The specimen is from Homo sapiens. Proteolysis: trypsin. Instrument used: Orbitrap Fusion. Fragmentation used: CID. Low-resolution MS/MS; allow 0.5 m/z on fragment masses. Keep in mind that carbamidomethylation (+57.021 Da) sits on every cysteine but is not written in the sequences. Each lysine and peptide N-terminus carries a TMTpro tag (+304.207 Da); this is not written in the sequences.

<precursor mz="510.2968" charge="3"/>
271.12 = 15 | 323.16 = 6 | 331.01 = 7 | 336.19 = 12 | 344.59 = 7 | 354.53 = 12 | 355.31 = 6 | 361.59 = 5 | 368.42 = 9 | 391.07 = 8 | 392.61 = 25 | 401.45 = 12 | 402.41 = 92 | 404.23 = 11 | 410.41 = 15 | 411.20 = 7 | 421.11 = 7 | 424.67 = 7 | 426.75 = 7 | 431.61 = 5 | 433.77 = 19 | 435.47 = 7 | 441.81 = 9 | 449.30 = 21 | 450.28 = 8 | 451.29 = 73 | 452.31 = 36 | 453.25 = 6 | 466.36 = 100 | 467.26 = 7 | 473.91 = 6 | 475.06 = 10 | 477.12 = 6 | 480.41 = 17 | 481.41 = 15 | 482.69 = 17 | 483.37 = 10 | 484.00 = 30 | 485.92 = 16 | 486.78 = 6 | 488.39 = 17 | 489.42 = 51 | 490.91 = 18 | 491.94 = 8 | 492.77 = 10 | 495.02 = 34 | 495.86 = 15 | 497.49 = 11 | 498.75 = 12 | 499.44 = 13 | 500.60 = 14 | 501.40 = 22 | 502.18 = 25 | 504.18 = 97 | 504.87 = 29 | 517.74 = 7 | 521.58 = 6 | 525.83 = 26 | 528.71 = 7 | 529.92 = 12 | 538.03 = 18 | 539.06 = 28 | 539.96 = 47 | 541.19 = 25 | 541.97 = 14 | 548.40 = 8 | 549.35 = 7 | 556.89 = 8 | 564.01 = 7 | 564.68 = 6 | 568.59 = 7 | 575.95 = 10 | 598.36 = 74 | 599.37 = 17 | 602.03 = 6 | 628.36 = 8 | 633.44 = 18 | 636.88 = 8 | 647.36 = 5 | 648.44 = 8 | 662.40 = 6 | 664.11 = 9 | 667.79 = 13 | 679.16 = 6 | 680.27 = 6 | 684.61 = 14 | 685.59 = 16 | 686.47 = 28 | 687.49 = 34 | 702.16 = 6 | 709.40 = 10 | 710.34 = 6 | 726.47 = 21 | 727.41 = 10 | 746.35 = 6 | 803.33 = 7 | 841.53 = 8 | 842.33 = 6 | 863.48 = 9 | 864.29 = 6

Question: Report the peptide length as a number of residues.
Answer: Residue count: 7.

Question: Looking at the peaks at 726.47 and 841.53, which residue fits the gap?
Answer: Gap: 115.06 | Match: aspartate (D) | Residue mass: 115.03

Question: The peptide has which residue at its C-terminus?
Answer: K (lysine).

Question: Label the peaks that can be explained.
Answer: 451.29 y1; 598.36 y2; 726.47 y3; 841.53 y4; 495.02 y5++; 404.23 b1; 803.33 b4; 402.41 b4++; 466.36 b5++; 539.96 b6++; 504.18 precursor-H2O+++; 599.37 y2 iso1; 727.41 y3 iso1

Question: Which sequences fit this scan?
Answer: VHFDQFK
Assignment confidence: confident